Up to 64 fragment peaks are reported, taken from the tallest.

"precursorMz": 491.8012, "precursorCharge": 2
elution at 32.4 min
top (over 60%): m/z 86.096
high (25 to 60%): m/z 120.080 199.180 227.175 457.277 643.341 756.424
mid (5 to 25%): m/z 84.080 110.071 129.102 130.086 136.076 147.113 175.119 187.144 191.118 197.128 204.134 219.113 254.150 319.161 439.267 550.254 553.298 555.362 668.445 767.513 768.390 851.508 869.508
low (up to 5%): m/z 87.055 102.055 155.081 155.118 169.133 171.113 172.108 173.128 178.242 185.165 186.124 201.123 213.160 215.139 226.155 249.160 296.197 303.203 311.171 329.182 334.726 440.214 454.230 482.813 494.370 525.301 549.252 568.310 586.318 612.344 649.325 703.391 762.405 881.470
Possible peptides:
  ILIGEPGVGK - secure, 99%
Mods: none
Precursor mass error: +2.0 ppm
Explained intensity: 64%
Backbone bonds with an ion: 8 of 9
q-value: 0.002
Ions assigned: K-NH3 immonium (84.080), L/I immonium (86.096), E immonium (102.055), y1-H2O+ (129.102), y1-NH3+ (130.086), y1+ (147.113), internal PG (155.081), internal IG (171.113), y2-H2O+ (186.124), a2+ (199.180), y2+ (204.134), b2+ (227.175), internal PGV (254.150), y3+ (303.203), internal PGVG (311.171), y5+ (457.277), y6-H2O+ (568.310), y6+ (586.318), y7+ (643.341), y8+ (756.424), y9+ (869.508)

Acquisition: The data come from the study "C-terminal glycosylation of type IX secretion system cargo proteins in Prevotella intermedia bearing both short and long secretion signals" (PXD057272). Sample species: Prevotella intermedia ATCC 25611 = DSM 20706. Recorded for this sample: strain: ATCC 25611; medium: brain-heart infusion and tryptic soy broth with hemin, vitamin K and cysteine; time: 24 h growth. The enzyme used for digestion was trypsin. Source instrument: Orbitrap Fusion Lumos.